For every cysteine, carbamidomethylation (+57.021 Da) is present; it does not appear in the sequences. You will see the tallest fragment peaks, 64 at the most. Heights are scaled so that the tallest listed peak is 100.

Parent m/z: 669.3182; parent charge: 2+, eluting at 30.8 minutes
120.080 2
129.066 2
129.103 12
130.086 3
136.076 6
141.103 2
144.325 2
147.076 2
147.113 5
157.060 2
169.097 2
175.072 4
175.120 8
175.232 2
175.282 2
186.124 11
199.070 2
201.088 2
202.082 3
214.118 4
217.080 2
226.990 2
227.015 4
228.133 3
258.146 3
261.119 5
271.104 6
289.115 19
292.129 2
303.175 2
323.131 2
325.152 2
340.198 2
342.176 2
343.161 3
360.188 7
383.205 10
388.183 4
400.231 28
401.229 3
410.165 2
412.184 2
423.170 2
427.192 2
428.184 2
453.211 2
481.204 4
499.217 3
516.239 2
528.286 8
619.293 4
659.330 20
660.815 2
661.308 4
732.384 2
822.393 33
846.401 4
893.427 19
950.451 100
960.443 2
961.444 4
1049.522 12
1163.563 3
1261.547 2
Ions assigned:
internal-GA	129.066
imm Y	136.076
a2	147.076
b2-H2O	157.060
b2	175.072
y1	175.120
internal-NV-CO	186.124
internal-SN	202.082
internal-NV	214.118
internal-VGA	228.133
a3	261.119
b3-H2O	271.104
b3	289.115
internal-GAY	292.129
y3	303.175
internal-NVGA	342.176
a4	360.188
y4-NH3	383.205
b4	388.183
y4	400.231
internal-YMQ	423.170
b5-H2O	427.192
b6-NH3	499.217
b6	516.239
y5	528.286
y6	659.330
y7	822.393
y8	893.427
y9	950.451
y10	1049.522
y11	1163.563
Proposed sequence: SSNVGAYMQPGAR [confident, 99%]
Monoisotopic mass: 1336.6194 Da
Precursor error: +1.8 ppm
Cleavages seen: 10 of 12
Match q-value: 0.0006
Protein: Tuftelin-interacting protein 11 (TFIP11, Q9UBB9)
Organism: Homo sapiens
Precursor neutral mass: 1336.622 Da
Cleavage: one end was not made by the enzyme
Residues whose order the peaks leave open: G11-A12

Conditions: Species: Homo sapiens. Peptides were produced with trypsin as the protease. The spectra come from Orbitrap Exploris 480, and fragmentation was by HCD.